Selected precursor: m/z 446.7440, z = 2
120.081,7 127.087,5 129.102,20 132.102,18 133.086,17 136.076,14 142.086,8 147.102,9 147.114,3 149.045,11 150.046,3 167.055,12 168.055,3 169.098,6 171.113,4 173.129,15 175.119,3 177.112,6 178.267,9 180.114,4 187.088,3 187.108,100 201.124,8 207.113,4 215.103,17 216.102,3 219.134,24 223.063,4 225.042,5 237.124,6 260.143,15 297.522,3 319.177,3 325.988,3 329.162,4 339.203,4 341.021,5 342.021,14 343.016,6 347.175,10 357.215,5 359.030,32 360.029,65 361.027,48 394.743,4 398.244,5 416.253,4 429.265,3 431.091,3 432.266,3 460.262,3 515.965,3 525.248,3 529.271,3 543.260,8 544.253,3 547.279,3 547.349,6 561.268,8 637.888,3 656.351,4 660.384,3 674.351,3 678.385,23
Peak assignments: y1 (132.102), a2 (187.108), y2-H2O (201.124), b2 (215.103), y2 (219.134), internal MKS-H2O (329.162), internal MKS (347.175), internal KSIS (416.253), internal MKSI (460.262), b5-H2O (543.260), y5 (547.349), b5 (561.268), b6-H2O (656.351), y6-H2O (660.384), b6 (674.351), y6 (678.385)
Peptide call: DVMKSISL
Certainty: confident
Calculated mass: 891.4736 Da | Matched intensity: 37% | Protein: Cleavage and polyadenylation specificity factor subunit 1 (CPSF1, Q10570) | Position in protein: 1226-1233 | Taxon: Homo sapiens | Observed mass: 891.473 Da

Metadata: This sample is of Homo sapiens origin. The experiment did not involve protease digestion of the sample. Precursors were fragmented using HCD.